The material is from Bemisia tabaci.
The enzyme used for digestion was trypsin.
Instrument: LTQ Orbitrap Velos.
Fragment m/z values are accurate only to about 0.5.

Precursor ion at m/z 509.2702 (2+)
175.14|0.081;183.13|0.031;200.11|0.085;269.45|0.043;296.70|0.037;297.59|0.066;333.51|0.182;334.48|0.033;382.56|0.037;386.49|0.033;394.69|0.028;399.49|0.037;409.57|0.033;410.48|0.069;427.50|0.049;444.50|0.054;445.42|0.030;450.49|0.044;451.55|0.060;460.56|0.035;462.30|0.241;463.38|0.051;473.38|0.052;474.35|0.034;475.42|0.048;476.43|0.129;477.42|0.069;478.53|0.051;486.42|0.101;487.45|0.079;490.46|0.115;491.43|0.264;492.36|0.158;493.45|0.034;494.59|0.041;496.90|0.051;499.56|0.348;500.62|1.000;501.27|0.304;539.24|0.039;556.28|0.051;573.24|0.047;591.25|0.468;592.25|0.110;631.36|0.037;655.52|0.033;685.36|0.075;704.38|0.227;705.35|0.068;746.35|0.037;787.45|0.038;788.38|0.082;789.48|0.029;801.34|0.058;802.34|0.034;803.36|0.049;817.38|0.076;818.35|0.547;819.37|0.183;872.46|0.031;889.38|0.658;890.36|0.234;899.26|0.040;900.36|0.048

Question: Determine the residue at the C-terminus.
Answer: The residue is arginine (R).

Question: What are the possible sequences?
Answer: KANLEETGR [0.99]

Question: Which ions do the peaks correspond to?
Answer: 175.14 y1; 462.30 y4; 591.25 y5; 704.38 y6; 818.35 y7; 889.38 y8; 200.11 b2; 556.28 b5; 685.36 b6; 573.24 y5-H2O; 801.34 y7-NH3; 872.46 y8-NH3; 183.13 b2-NH3; 539.24 b5-NH3; 500.62 parent-H2O 2+; 463.38 y4 iso1; 592.25 y5 iso1; 705.35 y6 iso1; 802.34 y7-NH3 iso1; 819.37 y7 iso1; 890.36 y8 iso1

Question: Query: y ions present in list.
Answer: y1, y4, y5, y6, y7 and y8.

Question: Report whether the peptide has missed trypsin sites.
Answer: The peptide has 1, after K1.